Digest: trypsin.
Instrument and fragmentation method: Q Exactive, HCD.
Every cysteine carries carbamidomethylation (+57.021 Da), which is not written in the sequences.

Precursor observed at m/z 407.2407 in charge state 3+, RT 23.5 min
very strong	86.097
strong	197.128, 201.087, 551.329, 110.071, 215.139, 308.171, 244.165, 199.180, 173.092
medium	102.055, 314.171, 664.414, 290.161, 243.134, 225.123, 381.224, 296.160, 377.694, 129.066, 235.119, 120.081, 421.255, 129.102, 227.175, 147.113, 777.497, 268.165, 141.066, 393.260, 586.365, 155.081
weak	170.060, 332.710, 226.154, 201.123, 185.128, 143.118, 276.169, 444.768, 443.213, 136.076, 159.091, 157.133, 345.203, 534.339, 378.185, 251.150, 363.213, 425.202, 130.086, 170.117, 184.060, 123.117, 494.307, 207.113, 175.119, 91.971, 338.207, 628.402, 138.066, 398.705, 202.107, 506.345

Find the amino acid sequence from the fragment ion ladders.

Since the precursor at m/z 407.2407 has charge 3+, its neutral mass is 1218.700 Da.

y series | from C-terminus | start H2O + H+ (19.018):
y1 147.113: +128.095 = K
y2 244.165: +97.052 = P
y3 381.224: +137.059 = H
y4 494.307: +113.083 = L/I
y5 551.329: +57.022 = G
y6 664.414: +113.085 = L/I
y7 777.497: +113.083 = L/I
What remains between the final y ion and the whole peptide (MH+)? 442.21 = an open gap

b series, N-terminal residue first, counted from a proton (1.007):
b2 243.134: +242.127 = a gap that could be E + L/I, or K + N
b3 314.171: +71.037 = A
b4 443.213: +129.042 = E

Putting the steps together: [242.127]AELLGLHPK. This is not a full sequence. L stands for leucine or isoleucine, which have the same mass.

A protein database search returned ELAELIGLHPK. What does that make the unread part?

242.127 Da is EL, whose residues add up to 242.127.
Calculated mass 1218.697 Da; observed 1218.700 Da.

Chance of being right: 99%
Fragment annotation: immonium L/I = 86.097, internal AE = 201.087, y(5) = 551.329, immonium H = 110.071, a(2) = 215.139, internal GLH = 308.171, y(2) = 244.165, internal LI-CO = 199.180, internal AE-CO = 173.092, a(1) = 102.055, b(3) = 314.171, y(6) = 664.414, b(2) = 243.134, b(2)-H2O = 225.123, y(3) = 381.224, b(3)-H2O = 296.160, internal HP = 235.119, internal IGLH = 421.255, y(1)-H2O = 129.102, internal LI = 227.175, y(1) = 147.113, y(7) = 777.497, y(6) 2+ = 332.710, y(2)-H2O = 226.154, internal LA = 185.128, y(5) 2+ = 276.169, y(8)-H2O 2+ = 444.768, b(4) = 443.213, internal LA-CO = 157.133, internal LH = 251.150, y(3)-H2O = 363.213, b(4)-H2O = 425.202, y(1)-NH3 = 130.086, y(4) = 494.307